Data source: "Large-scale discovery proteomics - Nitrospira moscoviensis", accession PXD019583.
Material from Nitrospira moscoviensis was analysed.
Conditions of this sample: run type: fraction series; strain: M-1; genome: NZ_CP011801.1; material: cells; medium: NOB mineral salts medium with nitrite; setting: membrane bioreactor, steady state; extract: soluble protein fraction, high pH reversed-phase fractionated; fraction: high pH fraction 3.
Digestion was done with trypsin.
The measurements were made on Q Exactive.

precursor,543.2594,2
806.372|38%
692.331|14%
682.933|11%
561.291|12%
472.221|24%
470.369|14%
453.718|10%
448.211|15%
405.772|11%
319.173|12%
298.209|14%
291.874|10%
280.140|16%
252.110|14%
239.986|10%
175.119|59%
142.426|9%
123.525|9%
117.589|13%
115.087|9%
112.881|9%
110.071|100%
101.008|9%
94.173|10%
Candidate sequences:
1) AAHNMIEGSR | almost certain
Modified residues: none | Molecular formula: C43H72N16O15S | Calculated mass: 1084.5084 Da | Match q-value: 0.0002 | Source protein: Phosphate transport regulator (NITMOv2_0712, A0A0K2G864) | Protein's organism: Nitrospira moscoviensis | Measured neutral mass: 1084.504 Da | Residues whose order the peaks leave open: G8-S9
Marked peaks: y1 = 175.119, y3 = 319.173, y4 = 448.211, y5 = 561.291, y6 = 692.331, y7 = 806.372, y8^2 = 472.221, b3 = 280.140, a2 = 115.087, int. HN = 252.110, immonium H = 110.071